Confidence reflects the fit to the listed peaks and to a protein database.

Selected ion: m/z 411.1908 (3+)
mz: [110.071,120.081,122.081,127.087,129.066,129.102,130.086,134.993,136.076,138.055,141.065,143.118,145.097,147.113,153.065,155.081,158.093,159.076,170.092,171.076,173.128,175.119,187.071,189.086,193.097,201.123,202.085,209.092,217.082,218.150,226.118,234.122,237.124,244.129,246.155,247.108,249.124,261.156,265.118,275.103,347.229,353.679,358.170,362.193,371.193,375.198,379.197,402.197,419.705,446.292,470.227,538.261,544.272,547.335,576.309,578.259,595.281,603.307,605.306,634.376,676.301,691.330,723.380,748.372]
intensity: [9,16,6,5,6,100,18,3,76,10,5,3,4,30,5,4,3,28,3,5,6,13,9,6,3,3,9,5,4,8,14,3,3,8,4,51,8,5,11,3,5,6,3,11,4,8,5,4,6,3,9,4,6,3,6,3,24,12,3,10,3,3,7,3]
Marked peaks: y1+ (147.113) | y2+ (261.156) | y3+ (375.198) | y4+ (538.261) | y5+ (595.281) | y6+ (723.380) | y6++ (362.193) | y7++ (419.705) | y8++ (470.227) | y1-H2O+ (129.102) | y1-NH3+ (130.086) | y2-NH3+ (244.129) | y3-NH3+ (358.170) | y5-NH3+ (578.259) | y6-NH3++ (353.679) | b2-H2O+ (275.103) | a2+ (265.118) | internal TDKG (402.197) | Y immonium (136.076)
Shortlist:
1. EYTDKGYNNK	firm, 99%
PTMs: none
Formula: C53H78N14O20
Monoisotopic mass: 1230.5517 Da
Error: -0.9 ppm
Explained intensity: 51%
Bond coverage: 8 of 9
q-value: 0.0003
Neutral mass: 1230.551 Da

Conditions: Recorded for this sample: organism: human gut metagenome; material: feces (ex vivo cultured gut microbiota). enzyme=trypsin. Instrument: Orbitrap Exploris 480, HCD.